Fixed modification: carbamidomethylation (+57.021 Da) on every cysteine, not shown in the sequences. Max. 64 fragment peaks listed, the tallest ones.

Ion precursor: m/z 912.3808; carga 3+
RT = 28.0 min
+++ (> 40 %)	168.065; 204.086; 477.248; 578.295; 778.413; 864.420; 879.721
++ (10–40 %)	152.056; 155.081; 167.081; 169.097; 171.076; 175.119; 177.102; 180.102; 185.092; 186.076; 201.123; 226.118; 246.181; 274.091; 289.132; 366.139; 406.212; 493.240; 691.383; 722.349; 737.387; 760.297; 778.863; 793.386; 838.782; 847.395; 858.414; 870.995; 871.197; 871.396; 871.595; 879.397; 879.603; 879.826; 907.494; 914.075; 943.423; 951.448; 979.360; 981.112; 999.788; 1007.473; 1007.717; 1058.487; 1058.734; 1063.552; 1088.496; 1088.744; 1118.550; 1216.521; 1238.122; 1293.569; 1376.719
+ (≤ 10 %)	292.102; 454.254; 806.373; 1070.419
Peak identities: 246.181 y2 +KV; 406.212 y3 +C; 477.248 y4 +A; 578.295 y5 +T; 691.383 y6 +L; 778.413 y7 +S; 1216.521 y11; 493.240 b5; 722.349 b7 +TQ; 793.386 b8 +A; 864.420 b9 +A; 951.448 b10 +S; 760.297 b15++; 979.360 b19++; 1118.550 y11-H3PO4; 169.097 b2-NH3; 226.118 b3-NH3; 289.132 b6-NH3++; 847.395 b9-NH3; 1293.569 b14-H3PO4; 1070.419 b21-H2O++; 879.721 prec-H3PO4+++; 201.123 internal-SL
Proposed peptide: KGGSYTQAASSDS[Phospho]AQGS[Phospho]DVSLTACKV 0.55; or KGGSYTQAASS[Phospho]DSAQGS[Phospho]DVSLTACKV 0.40
The peaks do not settle the modification site.
Observed mass: 2734.121 Da

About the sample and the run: Peptides were produced with trypsin as the protease. Fragmentation type: HCD.